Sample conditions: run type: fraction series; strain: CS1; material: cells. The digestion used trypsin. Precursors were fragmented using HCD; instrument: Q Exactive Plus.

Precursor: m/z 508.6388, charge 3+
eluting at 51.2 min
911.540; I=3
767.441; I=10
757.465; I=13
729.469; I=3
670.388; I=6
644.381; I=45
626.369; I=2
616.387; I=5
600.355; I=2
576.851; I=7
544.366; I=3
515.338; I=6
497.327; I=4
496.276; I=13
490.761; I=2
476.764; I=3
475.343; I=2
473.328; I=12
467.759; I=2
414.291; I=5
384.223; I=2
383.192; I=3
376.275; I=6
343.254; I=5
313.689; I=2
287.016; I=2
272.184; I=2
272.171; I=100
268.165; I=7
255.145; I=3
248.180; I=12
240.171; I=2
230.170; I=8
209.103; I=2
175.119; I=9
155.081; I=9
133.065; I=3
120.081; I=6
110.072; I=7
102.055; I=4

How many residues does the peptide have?
Residue count: 12.

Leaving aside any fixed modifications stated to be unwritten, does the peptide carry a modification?
Yes, this peptide has a TMT 6/10/11-plex tag on the N-terminus.

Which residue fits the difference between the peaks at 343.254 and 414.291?
gap=71.037; residue=alanine (A); residue mass=71.037

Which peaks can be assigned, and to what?
102.055 imm E
155.081 internal PG
175.119 y1
230.170 cleaved tag
255.145 y2-NH3
268.165 internal LPG
272.171 y2
343.254 b1
384.223 y7(2+)
414.291 b2
496.276 internal PGLLD
497.327 b3-H2O
515.338 b3
616.387 a4
626.369 b4-H2O
644.381 b4
670.388 y6
729.469 a5
757.465 b5
767.441 y7
911.540 b7

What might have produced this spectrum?
(tmt)-LATELPGLLDPR
Confidence: 99%

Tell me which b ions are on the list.
b1, b2, b3, b4, b5 and b7.

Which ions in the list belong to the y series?
y1, y2, y6 and y7.

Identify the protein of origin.
(Fe-S)-binding protein (DQK91_18495, A0A6P1ZBJ0), residues 162 to 173.